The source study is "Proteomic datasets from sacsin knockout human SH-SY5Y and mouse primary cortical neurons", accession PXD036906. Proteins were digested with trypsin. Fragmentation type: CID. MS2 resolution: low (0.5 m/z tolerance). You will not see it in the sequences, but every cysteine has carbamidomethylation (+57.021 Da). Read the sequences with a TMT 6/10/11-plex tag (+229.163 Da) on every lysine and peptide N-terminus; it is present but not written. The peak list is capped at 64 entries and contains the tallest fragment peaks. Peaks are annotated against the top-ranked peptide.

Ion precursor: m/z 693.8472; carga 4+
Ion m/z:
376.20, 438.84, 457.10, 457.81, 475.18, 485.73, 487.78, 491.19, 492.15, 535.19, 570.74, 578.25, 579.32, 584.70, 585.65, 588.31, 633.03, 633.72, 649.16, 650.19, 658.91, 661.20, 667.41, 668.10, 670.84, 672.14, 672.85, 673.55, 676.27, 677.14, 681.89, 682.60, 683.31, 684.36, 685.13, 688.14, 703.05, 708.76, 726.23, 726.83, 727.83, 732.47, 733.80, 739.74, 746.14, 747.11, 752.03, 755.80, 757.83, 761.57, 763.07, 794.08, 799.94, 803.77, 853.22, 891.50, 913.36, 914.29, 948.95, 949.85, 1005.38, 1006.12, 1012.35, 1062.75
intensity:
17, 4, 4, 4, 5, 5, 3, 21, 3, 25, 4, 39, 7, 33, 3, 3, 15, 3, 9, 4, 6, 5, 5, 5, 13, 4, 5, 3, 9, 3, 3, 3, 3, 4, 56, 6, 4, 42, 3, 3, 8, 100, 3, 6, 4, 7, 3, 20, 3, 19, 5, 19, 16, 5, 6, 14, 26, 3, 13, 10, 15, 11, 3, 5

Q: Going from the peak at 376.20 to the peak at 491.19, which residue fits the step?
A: The distance between the peaks is 114.99, which fits the residue mass of aspartate (D), 115.03.

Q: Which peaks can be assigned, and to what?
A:
| m/z | ion |
|---|---|
| 376.20 | y1 +K |
| 491.19 | y2 +D |
| 578.25 | y3 +S |
| 649.16 | y4 +A |
| 891.50 | b14(2+) |
| 948.95 | b15(2+) +D |
| 633.03 | b15(3+) |
| 1005.38 | b16(2+) +L |
| 670.84 | b16(3+) |
| 708.76 | b17(3+) +N |
| 732.47 | b18(3+) +A |
| 761.57 | b19(3+) +S |
| 799.94 | b20(3+) +D |
| 492.15 | y2+i |
| 579.32 | y3+i |
| 650.19 | y4+i |

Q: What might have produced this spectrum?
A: GYHDIVECLAEHGADLNASDK (very high)